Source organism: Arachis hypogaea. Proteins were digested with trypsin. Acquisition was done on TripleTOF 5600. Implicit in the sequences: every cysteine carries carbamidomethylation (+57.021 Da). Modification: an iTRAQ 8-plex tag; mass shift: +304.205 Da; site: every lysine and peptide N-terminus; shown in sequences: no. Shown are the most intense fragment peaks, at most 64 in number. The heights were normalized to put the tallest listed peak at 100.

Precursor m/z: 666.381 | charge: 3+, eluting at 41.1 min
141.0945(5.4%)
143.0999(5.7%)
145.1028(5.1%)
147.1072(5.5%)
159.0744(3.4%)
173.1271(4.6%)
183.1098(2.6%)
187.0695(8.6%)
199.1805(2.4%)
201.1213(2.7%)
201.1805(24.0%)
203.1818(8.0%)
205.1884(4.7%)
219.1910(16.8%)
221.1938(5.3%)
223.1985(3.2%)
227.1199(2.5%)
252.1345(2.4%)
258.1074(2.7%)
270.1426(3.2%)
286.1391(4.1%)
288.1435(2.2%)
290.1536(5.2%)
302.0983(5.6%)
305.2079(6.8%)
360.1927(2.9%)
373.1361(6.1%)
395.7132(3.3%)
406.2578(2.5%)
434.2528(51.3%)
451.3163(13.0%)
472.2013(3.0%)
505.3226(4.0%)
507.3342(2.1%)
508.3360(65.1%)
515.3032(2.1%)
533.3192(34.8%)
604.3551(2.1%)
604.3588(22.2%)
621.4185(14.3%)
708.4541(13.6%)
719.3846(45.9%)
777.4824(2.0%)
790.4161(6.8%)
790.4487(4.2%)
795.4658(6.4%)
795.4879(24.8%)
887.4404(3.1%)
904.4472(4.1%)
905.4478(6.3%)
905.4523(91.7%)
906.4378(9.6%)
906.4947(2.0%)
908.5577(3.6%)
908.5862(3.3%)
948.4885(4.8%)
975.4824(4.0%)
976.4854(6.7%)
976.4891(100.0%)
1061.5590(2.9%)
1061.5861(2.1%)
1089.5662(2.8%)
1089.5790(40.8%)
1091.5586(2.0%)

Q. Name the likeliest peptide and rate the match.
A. EVADADALISSLGK
P(correct): 0.99

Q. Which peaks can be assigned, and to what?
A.
- 159.0744: int AD-CO
- 173.1271: int IS-CO
- 187.0695: int AD
- 201.1213: int IS
- 258.1074: int ADA
- 286.1391: int VAD
- 302.0983: int DAD
- 373.1361: int ADAD
- 406.2578: a1
- 434.2528: b1
- 451.3163: y1
- 505.3226: a2
- 508.3360: y2
- 515.3032: b2-H2O
- 533.3192: b2
- 604.3588: b3
- 621.4185: y3
- 708.4541: y4
- 719.3846: b4
- 777.4824: y5-H2O
- 790.4161: b5
- 795.4879: y5
- 887.4404: b6-H2O
- 905.4523: b6
- 908.5577: y6
- 948.4885: a7
- 976.4891: b7
- 1089.5790: b8

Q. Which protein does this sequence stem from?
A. monodehydroascorbate reductase (NADH) (Ahy_B03g064228, A0A444ZZ66), residues 202 to 215; the same sequence is also encoded elsewhere (other genes: 1).

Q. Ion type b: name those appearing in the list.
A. b1, b2, b3, b4, b5, b6, b7 and b8.